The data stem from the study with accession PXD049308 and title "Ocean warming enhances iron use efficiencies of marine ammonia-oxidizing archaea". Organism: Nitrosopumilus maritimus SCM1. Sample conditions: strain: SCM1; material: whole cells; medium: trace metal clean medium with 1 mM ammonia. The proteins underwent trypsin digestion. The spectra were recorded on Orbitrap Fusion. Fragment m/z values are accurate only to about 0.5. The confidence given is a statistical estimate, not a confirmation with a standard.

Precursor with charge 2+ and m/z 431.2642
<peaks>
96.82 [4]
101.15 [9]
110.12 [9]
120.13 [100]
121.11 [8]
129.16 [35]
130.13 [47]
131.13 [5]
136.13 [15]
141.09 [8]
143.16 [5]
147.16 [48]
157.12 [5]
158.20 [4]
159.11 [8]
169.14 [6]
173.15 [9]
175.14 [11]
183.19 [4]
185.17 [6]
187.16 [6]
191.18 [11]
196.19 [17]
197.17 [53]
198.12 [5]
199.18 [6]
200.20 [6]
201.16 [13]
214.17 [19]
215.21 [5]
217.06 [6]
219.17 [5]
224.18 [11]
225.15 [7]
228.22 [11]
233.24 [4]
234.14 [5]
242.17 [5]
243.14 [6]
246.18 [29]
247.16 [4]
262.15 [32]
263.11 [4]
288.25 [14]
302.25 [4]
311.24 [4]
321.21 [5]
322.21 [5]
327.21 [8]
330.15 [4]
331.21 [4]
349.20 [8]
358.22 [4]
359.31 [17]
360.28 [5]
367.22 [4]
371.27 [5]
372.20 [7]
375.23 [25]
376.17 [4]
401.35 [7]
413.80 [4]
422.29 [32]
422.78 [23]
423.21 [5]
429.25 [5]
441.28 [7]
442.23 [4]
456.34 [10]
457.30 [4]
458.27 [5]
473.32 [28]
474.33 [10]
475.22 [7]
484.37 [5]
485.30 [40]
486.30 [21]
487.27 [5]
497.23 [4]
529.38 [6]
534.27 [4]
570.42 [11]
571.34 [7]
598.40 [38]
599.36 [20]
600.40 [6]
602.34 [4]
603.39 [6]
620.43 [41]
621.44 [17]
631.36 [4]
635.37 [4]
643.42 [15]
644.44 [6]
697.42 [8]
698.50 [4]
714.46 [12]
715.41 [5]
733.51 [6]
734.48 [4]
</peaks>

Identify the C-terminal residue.
Lysine, i.e. K.

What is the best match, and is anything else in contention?
#1 QLFNLVK - 99%

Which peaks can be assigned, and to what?
* 147.16 = y1
* 246.18 = y2
* 359.31 = y3
* 473.32 = y4
* 620.43 = y5
* 733.51 = y6
* 242.17 = b2
* 129.16 = y1-H2O
* 130.13 = y1-NH3
* 228.22 = y2-H2O
* 456.34 = y4-NH3
* 603.39 = y5-NH3
* 224.18 = b2-H2O
* 371.27 = b3-H2O
* 372.20 = b3-NH3
* 485.30 = b4-H2O
* 598.40 = b5-H2O
* 697.42 = b6-H2O
* 101.15 = a1
* 214.17 = a2
* 422.29 = precursor-H2O++
* 120.13 = F immonium
* 360.28 = y3 iso1
* 457.30 = y4-NH3 iso1
* 474.33 = y4 iso1
* 621.44 = y5 iso1

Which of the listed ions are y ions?
y1, y2, y3, y4, y5 and y6.

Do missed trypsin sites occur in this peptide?
None.

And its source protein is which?
Geranylgeranyl reductase (Nmar_0631, A9A398), residues 393 to 399.

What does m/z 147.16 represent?
m/z 147.16, ion y1, the last residue (K), charge 1+.